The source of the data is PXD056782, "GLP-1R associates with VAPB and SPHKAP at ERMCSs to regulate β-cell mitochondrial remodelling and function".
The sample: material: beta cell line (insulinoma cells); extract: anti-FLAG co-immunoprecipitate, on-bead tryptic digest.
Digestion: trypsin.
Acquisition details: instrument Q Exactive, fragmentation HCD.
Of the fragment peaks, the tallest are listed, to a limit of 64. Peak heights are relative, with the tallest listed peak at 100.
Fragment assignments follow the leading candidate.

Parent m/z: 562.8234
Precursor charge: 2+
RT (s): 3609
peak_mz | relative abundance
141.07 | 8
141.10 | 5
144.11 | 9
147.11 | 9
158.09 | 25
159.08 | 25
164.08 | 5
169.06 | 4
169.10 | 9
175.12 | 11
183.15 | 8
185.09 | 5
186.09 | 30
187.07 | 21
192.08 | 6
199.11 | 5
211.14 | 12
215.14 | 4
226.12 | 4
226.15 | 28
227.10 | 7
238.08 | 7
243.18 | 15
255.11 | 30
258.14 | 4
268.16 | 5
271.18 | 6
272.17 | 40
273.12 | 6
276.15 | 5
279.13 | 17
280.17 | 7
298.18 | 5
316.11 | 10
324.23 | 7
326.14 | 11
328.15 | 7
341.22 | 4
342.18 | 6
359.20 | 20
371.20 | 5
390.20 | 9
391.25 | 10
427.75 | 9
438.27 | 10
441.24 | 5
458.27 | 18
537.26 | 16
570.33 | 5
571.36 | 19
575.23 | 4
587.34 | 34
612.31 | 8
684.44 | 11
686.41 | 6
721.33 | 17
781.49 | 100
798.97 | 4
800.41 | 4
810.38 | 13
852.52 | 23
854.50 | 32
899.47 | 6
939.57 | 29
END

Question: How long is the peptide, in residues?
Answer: 11 amino acid residues.

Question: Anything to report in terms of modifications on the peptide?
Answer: No modification to report.

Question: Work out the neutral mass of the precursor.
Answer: Result 1123.632 Da; calc: (m/z − 1.00728) × 2.

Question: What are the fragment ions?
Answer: 175.12 = y1 +R; 359.20 = y3 +PS; 458.27 = y4 +V; 571.36 = y5 +I; 684.44 = y6 +L; 781.49 = y7 +P; 391.25 = y7^2; 852.52 = y8 +A; 939.57 = y9 +S; 186.09 = b2 +NA; 273.12 = b3 +S; 342.18 = y3-NH3; 169.06 = b2-NH3; 255.11 = b3-H2O; 326.14 = b4-H2O; 537.26 = b6-NH3; 158.09 = a2; 141.07 = AS-H2O internal; 141.10 = AP-CO internal; 159.08 = AS internal; 169.10 = AP internal; 183.15 = PL-CO internal; 185.09 = PS internal; 211.14 = PL internal; 324.23 = PLI internal

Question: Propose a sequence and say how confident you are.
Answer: NASAPLIVPSR
Assignment confidence: 99%

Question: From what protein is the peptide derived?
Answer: Interactor of little elongation complex ELL subunit 1 (Ice1, A0A8I6AEG0), residues 1003 to 1013 (shared; other genes: 1).

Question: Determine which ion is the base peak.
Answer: The annotation at m/z 781.49 is y7, which stands for the last 7 residues (PLIVPSR), charge 1+.